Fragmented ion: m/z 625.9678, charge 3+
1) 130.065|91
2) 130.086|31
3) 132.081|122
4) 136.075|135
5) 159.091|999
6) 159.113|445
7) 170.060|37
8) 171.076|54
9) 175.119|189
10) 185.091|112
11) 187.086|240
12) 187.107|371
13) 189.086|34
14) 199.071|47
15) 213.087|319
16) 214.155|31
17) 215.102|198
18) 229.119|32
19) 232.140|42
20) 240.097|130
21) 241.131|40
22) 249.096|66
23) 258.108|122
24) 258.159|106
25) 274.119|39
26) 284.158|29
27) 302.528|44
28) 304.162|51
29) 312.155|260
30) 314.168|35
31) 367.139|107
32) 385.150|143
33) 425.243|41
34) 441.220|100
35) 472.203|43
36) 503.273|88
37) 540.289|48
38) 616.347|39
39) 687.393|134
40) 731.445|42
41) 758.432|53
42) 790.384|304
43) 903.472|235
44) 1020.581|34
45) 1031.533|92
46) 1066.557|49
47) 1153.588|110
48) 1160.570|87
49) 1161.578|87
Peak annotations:
| m/z | ion |
|---|---|
| 175.119 | y1 |
| 304.162 | y2 |
| 441.220 | y3 |
| 540.289 | y4 |
| 314.168 | y5++ |
| 790.384 | y6 |
| 903.472 | y7 |
| 1031.533 | y8 |
| 1160.570 | y9 |
| 199.071 | b2-H2O |
| 385.150 | b3-H2O |
| 189.086 | a2 |
| 472.203 | int DVEQ |
| 136.075 | immonium Y |
| 159.091 | immonium W |
| 1161.578 | y9 M+1 |
Sequences that fit:
1. ESWVDVEQLYSVHER (0.99)
Modifications: none
Formula: C83H122N22O28
Calculated mass: 1874.8799 Da
Cleavages seen: 9 of 14
Order not fixed by the main ion series: E1-V6

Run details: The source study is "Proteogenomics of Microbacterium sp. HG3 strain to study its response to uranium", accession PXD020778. Species of origin: Microbacterium sp. Sample details: strain: HG3. The digesting enzyme was trypsin. Instrument | Q Exactive HF.